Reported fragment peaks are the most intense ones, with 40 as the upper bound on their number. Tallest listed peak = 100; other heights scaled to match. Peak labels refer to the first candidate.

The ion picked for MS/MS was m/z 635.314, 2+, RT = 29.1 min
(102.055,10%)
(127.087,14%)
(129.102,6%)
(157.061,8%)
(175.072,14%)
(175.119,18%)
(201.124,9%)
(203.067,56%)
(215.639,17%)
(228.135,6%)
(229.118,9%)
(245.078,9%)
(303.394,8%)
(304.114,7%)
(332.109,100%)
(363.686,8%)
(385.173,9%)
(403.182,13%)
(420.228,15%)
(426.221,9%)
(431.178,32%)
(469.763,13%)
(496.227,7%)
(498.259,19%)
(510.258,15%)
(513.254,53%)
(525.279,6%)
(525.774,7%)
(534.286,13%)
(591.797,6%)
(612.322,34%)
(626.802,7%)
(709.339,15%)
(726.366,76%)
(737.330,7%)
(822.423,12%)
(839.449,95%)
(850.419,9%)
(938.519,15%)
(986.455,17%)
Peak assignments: 332.109 -> b3 | 839.449 -> y7 | 726.366 -> y6 | 203.067 -> b2 | 513.254 -> y4 | 612.322 -> y5 | 431.178 -> b4 | 175.119 -> y1 | 420.228 -> y7++ | 709.339 -> y6-NH3 | 938.519 -> y8 | 175.072 -> a2 | 403.182 -> a4 | 534.286 -> y9++ | 469.763 -> y8++ | 822.423 -> y7-NH3 | 102.055 -> immonium E | 426.221 -> y3 | 201.124 -> int(EV-CO) | 245.078 -> int(DE) | 229.118 -> int(EV) | 363.686 -> y6++ | 304.114 -> a3 | 496.227 -> y4-NH3 | 525.774 -> y9-NH3++ | 626.802 -> precursor-NH3++ | 525.279 -> y9-H2O++ | 591.797 -> y10++ | 228.135 -> int(LN)
Likeliest peptide: SDEVLNVSGH(cam)R (likely)

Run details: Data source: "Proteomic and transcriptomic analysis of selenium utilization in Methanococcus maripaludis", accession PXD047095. Biological source: Methanococcus maripaludis. The digesting enzyme was trypsin. These are HCD spectra acquired on Q Exactive.